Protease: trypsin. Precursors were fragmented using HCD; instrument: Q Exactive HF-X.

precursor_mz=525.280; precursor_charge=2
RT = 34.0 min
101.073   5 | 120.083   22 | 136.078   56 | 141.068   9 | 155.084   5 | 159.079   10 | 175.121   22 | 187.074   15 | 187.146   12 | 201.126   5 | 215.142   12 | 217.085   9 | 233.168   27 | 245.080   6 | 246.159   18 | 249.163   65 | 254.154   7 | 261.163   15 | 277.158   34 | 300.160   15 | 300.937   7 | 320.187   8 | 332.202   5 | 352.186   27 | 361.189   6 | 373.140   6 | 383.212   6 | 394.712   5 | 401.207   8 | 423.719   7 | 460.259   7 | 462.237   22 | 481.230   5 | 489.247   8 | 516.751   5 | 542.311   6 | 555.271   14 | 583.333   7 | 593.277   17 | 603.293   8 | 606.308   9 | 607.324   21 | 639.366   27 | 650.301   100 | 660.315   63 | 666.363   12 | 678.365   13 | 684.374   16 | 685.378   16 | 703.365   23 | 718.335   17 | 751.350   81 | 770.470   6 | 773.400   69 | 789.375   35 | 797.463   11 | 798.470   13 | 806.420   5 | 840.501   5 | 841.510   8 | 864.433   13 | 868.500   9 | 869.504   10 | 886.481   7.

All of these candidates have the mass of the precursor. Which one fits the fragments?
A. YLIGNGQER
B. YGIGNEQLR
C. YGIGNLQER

A
Matches among the b and y ions: 7 for A, 2 for B and 2 for C.

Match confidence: 99%
Fragment ions: 101.073 Q immonium, 136.078 Y immonium, 175.121 y1, 249.163 a2, 277.158 b2, 489.247 y4, 603.293 y5, 660.315 y6, 773.400 y7, 886.481 y8
Probably mixed in: TRPVETLAPGVM(ox)QR, 3+, precursor 524.29. Ions: 606.308 y5, 684.374 b6, 703.365 y6, 797.463 b7, 868.500 b8